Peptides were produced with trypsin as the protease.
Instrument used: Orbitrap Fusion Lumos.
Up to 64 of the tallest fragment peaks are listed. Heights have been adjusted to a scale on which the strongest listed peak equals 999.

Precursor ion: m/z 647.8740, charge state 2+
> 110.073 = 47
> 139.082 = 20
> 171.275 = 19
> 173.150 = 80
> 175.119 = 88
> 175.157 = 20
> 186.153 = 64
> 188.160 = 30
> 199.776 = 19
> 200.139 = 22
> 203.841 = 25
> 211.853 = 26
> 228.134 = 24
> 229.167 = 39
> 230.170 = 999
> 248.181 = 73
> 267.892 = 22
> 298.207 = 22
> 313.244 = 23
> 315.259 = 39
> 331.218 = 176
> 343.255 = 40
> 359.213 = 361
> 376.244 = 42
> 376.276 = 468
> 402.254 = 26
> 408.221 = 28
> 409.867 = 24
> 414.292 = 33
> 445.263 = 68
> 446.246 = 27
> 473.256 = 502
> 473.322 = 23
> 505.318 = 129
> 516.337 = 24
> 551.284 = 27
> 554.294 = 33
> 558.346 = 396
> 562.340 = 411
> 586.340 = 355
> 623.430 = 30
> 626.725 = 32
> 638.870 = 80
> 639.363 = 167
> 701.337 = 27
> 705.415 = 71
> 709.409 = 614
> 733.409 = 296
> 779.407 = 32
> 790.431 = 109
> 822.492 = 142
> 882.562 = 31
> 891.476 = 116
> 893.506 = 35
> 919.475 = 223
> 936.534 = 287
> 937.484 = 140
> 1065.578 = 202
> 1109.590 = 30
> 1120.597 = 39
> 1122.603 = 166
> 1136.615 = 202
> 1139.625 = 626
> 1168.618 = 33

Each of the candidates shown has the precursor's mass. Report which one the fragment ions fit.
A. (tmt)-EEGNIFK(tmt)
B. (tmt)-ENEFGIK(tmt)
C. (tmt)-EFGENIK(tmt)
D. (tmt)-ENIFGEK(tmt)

D = (tmt)-ENIFGEK(tmt). Looking at matched b and y ions, we get 4 for A, 6 for B, 4 for C and 12 for D.

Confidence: near certain, 99%
Ions assigned:
ion	m/z
y1+	376.276
y2+	505.318
y3+	562.340
y4+	709.409
y5+	822.492
y6+	936.534
b1+	359.213
b2+	473.256
b3+	586.340
b4+	733.409
b5+	790.431
b6+	919.475
a1+	331.218
a2+	445.263
a3+	558.346
a4+	705.415
a6+	891.476
p-H2O++	638.870
p-NH3++	639.363
int. NI-CO	200.139
int. NI	228.134
cleaved tag	230.170